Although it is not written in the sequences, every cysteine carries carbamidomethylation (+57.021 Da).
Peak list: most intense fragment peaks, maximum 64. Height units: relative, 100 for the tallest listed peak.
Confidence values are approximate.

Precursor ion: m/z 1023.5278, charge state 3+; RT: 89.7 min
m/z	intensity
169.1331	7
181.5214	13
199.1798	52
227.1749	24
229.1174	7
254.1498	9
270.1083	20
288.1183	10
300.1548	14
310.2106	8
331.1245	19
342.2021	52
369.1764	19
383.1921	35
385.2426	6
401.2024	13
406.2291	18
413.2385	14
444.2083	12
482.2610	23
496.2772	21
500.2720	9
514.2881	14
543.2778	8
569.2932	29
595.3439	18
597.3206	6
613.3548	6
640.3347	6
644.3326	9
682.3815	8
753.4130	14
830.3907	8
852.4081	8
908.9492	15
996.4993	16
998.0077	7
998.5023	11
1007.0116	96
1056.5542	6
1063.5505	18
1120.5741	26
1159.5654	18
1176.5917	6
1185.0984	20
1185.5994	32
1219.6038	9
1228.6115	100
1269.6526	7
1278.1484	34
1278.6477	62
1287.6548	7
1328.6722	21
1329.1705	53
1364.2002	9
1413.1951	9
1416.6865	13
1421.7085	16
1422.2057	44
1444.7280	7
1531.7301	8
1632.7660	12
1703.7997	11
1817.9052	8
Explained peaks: a2 (199.1798), b2 (227.1749), int LD (229.1174), int DAT-H2O (270.1083), int DAT (288.1183), int LDA (300.1548), int LPV (310.2106), int SEN (331.1245), b3 (342.2021), a4 (385.2426), int LDAT (401.2024), y4 (406.2291), b4 (413.2385), int SENL (444.2083), b5-H2O (496.2772), b5 (514.2881), y5 (569.2932), b6-H2O (595.3439), int PVLATD (597.3206), b6 (613.3548), y11++ (644.3326), y6 (682.3815), y7 (753.4130), y15++ (852.4081), y16++ (908.9492), y9 (996.4993), y18-H2O++ (998.0077), y18-NH3++ (998.5023), y18++ (1007.0116), b10 (1056.5542), y19++ (1063.5505), y20++ (1120.5741), y10 (1159.5654), y21-NH3++ (1176.5917), y21++ (1185.0984), b22-NH3++ (1185.5994), y22-H2O++ (1219.6038), y22++ (1228.6115), y11-H2O (1269.6526), y23++ (1278.1484), y23++ iso1 (1278.6477), y11 (1287.6548), y24++ (1328.6722), y24++ iso1 (1329.1705), y25++ (1364.2002), y26-NH3++ (1413.1951), y12 (1416.6865), y26++ (1421.7085), y26++ iso1 (1422.2057), y13 (1531.7301), y14 (1632.7660), y15 (1703.7997)
Proposed sequence: ILDATVSENLPVLATDEKYNEAIYSTAK
ID confidence: 99%
Alternatives: none close
PTMs: none
Formula: C136H218N32O48
Mass error: +0.5 ppm
Intensity explained: 88%
Backbone bonds with an ion: 21 of 27
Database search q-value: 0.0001
Source protein: TPM domain-containing protein (KIW84_064017, A0A9D4WBK9)
Protein positions: 197-224
Protein's organism: Pisum sativum
Measured neutral mass: 3067.562 Da
Stretches of unproven order: P11-V12, N20-E21, S25-K28

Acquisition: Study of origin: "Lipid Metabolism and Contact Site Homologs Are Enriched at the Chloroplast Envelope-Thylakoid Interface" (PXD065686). The sample derives from Lathyrus oleraceus. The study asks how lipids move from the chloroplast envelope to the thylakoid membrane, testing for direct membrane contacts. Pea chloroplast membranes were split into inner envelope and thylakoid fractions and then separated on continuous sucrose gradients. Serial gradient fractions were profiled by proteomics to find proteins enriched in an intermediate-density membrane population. Recorded for this sample: material: chloroplast membrane fraction; extract: sucrose gradient membrane fraction, in-gel tryptic digest. The peptides come from proteins digested with trypsin. MS used: Orbitrap Eclipse.